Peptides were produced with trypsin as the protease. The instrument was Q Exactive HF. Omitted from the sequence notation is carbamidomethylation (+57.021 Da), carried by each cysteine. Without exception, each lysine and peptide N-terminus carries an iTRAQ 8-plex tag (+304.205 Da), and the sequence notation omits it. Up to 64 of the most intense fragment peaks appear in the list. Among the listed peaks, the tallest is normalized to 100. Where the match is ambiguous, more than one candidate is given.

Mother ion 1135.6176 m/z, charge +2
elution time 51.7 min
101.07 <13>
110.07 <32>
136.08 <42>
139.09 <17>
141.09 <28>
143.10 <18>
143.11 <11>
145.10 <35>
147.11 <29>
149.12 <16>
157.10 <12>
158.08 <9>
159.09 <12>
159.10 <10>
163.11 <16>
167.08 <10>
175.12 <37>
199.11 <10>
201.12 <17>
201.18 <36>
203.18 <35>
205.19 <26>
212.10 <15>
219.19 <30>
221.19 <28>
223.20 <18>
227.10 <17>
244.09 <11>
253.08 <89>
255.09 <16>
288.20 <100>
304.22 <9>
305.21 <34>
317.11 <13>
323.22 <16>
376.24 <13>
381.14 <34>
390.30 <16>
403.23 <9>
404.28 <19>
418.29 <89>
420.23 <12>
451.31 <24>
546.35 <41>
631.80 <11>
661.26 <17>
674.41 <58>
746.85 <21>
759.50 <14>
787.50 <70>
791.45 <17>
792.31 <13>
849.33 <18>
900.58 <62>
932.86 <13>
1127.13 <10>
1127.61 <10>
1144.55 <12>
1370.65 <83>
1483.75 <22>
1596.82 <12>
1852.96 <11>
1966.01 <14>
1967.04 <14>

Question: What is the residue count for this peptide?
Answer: Its length is 16 residues.

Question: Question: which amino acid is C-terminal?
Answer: Arginine, written R.

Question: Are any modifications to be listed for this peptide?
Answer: No, none to report.

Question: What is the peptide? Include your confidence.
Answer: LQQLLPEQQQVEEDLR
Probability correct: 99%
Alternatives: none

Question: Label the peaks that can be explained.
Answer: 288.20: y2, 418.29: b1, 1370.65: y11, 787.50: b4, 900.58: b5, 674.41: b3, 546.35: b2, 175.12: y1, 1483.75: y12, 390.30: a1, 1966.01: b14-NH3, 759.50: a4, 101.07: immonium Q, 1596.82: y13, 1144.55: y9, 1852.96: y15, 403.23: y3